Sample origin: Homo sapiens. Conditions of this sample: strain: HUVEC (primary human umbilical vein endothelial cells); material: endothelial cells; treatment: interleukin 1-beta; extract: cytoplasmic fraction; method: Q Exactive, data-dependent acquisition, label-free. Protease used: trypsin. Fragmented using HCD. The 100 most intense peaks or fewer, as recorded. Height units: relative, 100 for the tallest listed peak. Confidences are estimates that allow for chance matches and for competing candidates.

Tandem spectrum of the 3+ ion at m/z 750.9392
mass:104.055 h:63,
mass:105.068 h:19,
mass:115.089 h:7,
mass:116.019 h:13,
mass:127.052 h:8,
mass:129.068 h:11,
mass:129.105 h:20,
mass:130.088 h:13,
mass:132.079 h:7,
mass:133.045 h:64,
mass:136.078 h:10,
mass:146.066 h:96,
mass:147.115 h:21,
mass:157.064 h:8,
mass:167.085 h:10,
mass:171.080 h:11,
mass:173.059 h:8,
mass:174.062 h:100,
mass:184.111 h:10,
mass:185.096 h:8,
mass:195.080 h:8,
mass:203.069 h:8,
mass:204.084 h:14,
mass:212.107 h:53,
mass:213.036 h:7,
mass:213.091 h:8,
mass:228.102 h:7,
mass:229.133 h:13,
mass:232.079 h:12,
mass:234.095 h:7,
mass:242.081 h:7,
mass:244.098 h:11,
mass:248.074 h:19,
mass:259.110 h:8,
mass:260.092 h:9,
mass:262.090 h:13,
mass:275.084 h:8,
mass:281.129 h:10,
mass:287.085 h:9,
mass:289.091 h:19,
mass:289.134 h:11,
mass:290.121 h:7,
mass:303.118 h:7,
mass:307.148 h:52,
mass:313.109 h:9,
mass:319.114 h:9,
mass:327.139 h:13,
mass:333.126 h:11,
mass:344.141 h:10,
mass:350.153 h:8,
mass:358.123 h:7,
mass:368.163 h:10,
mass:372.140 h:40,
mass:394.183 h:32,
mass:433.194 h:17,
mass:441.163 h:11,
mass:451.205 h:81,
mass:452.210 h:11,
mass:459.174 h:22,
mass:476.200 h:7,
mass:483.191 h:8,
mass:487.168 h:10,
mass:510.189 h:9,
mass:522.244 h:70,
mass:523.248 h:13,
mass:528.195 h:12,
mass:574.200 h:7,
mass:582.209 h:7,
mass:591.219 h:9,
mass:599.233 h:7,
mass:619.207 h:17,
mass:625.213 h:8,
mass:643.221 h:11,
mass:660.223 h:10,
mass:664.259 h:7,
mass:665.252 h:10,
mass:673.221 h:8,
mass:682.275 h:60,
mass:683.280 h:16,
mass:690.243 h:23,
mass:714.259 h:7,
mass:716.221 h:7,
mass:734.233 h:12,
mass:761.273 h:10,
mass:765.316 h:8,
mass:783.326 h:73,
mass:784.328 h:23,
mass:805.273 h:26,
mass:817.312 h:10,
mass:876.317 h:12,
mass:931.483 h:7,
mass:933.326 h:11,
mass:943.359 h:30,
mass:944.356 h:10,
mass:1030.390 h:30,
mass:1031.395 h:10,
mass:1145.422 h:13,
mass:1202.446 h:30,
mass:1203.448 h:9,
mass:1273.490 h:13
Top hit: (ac)-M(ox)DPNC(cam)SC(cam)AAGVSC(cam)TC(cam)AGSC(cam)K
Confidence: 0.70
Runners-up: (ac)-MDP(ox)NC(cam)SC(cam)AAGVSC(cam)TC(cam)AGSC(cam)K, probability 0.20
The doubt is over which residue is modified.
Taxon: Homo sapiens
Precursor neutral mass: 2249.796 Da
Fragment assignments, assuming the first:
y1: 147.115
y2: 307.148
y3: 394.183
y4: 451.205
y5: 522.244
y6: 682.275
y7: 783.326
y8: 943.359
y9: 1030.390
y1-H2O: 129.105
y1-NH3: 130.088
y2-NH3: 290.121
y4-H2O: 433.194
y6-H2O: 664.259
y6-NH3: 665.252
y6-NH3 2+: 333.126
y7-H2O: 765.316
int C(cam)AA: 303.118
int SC(cam)A: 319.114
int PNC(cam): 372.140
int PNC(cam)S: 459.174
int DPNC(cam): 487.168
int PNC(cam)SC(cam): 619.207
int PNC(cam)SC(cam)A: 690.243
imm(M): 104.055
imm(C(cam)): 133.045
y4 isotope: 452.210
y5 isotope: 523.248
y6 isotope: 683.280
y7 isotope: 784.328
y8 isotope: 944.356
y9 isotope: 1031.395